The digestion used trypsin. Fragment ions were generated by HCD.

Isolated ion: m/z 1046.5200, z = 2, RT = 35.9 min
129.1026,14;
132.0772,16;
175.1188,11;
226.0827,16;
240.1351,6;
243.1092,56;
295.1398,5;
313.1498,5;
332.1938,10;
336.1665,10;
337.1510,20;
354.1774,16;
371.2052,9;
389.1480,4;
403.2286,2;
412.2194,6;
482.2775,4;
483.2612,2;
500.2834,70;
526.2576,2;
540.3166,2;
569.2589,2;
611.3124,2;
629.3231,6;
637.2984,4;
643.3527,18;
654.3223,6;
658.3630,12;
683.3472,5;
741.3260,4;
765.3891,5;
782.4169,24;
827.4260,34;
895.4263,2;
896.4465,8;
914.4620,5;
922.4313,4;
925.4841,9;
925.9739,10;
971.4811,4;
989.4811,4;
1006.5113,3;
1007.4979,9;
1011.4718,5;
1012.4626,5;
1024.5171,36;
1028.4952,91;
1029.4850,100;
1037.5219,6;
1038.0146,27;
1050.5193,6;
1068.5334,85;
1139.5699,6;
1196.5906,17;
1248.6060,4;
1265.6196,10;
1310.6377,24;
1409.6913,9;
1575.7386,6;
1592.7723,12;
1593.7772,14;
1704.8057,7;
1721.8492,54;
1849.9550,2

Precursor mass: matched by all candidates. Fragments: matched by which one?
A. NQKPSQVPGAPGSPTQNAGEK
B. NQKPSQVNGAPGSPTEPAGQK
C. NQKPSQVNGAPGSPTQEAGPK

Candidate B: NQKPSQVNGAPGSPTEPAGQK. A count of matched b and y ions gives 9 for A, 22 for B and 19 for C.

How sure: probable, 90%
Annotated peaks: y1-H2O = 129.10, b2-NH3 = 226.08, b2 = 243.11, int(PSQ-H2O) = 295.14, int(PSQ) = 313.15, y3 = 332.19, b3-NH3 = 354.18, b3 = 371.21, y4 = 403.23, int(PSQV) = 412.22, y5-NH3 = 483.26, y5 = 500.28, y11-NH3++ = 526.26, int(PGSPTE) = 569.26, y6-H2O = 611.31, y6 = 629.32, b6 = 683.35, b7-NH3 = 765.39, b7 = 782.42, y8 = 827.43, y9 = 914.46, y19++ = 925.48, y10 = 971.48, b10-H2O = 1006.51, b10-NH3 = 1007.50, b10 = 1024.52, parent-H2O++ = 1037.52, parent-NH3++ = 1038.01, y11-H2O = 1050.52, y11 = 1068.53, y12 = 1139.57, y13 = 1196.59, b13-NH3 = 1248.61, b13 = 1265.62, y14 = 1310.64, y15 = 1409.69, b16-NH3 = 1575.74, b16 = 1592.77, b16 13C = 1593.78, y18-NH3 = 1704.81, y18 = 1721.85, y19 = 1849.96